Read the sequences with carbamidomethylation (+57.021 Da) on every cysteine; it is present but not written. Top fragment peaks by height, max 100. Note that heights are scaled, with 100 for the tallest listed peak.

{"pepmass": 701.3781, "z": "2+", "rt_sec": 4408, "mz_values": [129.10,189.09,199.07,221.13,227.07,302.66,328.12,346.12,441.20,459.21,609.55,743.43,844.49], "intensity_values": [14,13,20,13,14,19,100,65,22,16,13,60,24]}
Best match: [+42.0106]-SDTLVTPPTTVTK (confidence 0.90)
Modified residues: acetylation on the N-terminus; Formula: C61H104N14O23; Mass error: +1.3 ppm; Bonds covered: 4 of 12; Precursor neutral mass: 1400.742 Da
Interpreted peaks:
* 129.10 = y1-H2O
* 227.07 = b2-H2O
* 328.12 = b3-H2O
* 346.12 = b3
* 441.20 = b4-H2O
* 459.21 = b4
* 743.43 = y7
* 844.49 = y8

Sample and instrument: Species of origin: Microbacterium sp. LEw-1055. Sample details: strain: Viu22. Proteins were digested with trypsin. Tandem mass spectra were obtained on Q Exactive HF.